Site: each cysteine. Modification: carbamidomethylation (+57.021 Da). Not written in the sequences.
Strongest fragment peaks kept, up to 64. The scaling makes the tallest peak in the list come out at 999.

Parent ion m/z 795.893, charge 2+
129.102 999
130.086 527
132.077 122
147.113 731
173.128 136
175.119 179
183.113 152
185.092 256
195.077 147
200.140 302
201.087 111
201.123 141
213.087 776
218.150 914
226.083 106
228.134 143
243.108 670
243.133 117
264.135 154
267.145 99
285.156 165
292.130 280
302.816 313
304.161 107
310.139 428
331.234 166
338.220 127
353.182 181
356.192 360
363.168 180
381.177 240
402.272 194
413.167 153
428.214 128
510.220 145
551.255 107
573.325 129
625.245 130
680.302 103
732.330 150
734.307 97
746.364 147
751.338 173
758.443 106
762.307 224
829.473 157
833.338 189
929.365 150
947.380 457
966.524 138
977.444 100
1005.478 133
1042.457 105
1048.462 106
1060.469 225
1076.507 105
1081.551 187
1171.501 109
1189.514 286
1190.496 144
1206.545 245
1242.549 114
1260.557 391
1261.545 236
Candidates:
1. [+26.0157]-EGPAEDHANIEAIAK	85%
Mods: an acetaldehyde adduct on the N-terminus
Share of listed intensity explained: 69%
Bonds covered: 13 of 14
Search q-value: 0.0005
Taxon: Proteus mirabilis
Neutral mass: 1589.771 Da
Stretches of unproven order: E1-G2
Fragment annotation: 147.113 y1+, 218.150 y2+, 331.234 y3+, 402.272 y4+, 758.443 y7+, 829.473 y8+, 966.524 y9+, 1081.551 y10+, 213.087 b2+, 310.139 b3+, 381.177 b4+, 510.220 b5+, 625.245 b6+, 762.307 b7+, 833.338 b8+, 947.380 b9+, 1060.469 b10+, 1189.514 b11+, 1260.557 b12+, 129.102 y1-H2O+, 130.086 y1-NH3+, 200.140 y2-H2O+, 201.123 y2-NH3+, 195.077 b2-H2O+, 292.130 b3-H2O+, 363.168 b4-H2O+, 929.365 b9-H2O+, 1042.457 b10-H2O+, 1171.501 b11-H2O+, 1242.549 b12-H2O+, 185.092 a2+, 353.182 a4+, 734.307 a7+, 201.087 int(AE), 228.134 int(NI), 243.133 int(IE), 413.167 int(PAED), 428.214 int(ANIE)

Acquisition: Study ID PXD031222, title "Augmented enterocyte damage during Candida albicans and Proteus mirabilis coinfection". The study covers Candida albicans and Proteus mirabilis HI4320. Experimental condition: strain: HI4320; medium: KBM cell culture medium; treatment: none (unconditioned medium); time: 5 h. Digestion: trypsin. Spectrometer: Q Exactive HF.